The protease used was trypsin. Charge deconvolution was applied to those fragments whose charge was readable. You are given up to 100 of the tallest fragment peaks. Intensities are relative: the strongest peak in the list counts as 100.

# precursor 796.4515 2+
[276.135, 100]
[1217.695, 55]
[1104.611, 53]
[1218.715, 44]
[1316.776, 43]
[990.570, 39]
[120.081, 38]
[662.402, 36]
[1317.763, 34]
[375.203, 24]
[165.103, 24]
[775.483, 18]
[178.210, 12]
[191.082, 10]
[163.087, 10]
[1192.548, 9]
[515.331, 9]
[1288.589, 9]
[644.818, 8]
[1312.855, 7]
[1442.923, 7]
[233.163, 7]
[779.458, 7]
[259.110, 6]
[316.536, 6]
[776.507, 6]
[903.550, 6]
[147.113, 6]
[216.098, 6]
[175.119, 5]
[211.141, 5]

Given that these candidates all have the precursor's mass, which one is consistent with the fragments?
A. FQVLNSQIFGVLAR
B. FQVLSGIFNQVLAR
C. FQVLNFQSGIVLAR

It's A: FQVLNSQIFGVLAR.

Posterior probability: 99%
Interpreted peaks: {"y1+": 175.119, "y5+": 515.331, "y6+": 662.402, "y7+": 775.483, "y8+": 903.550, "y9+": 990.570, "y10+": 1104.611, "y11+": 1217.695, "y12+": 1316.776, "b2+": 276.135, "b3+": 375.203, "b2-NH3+": 259.110, "internal-SQ": 216.098, "Imm-F": 120.081}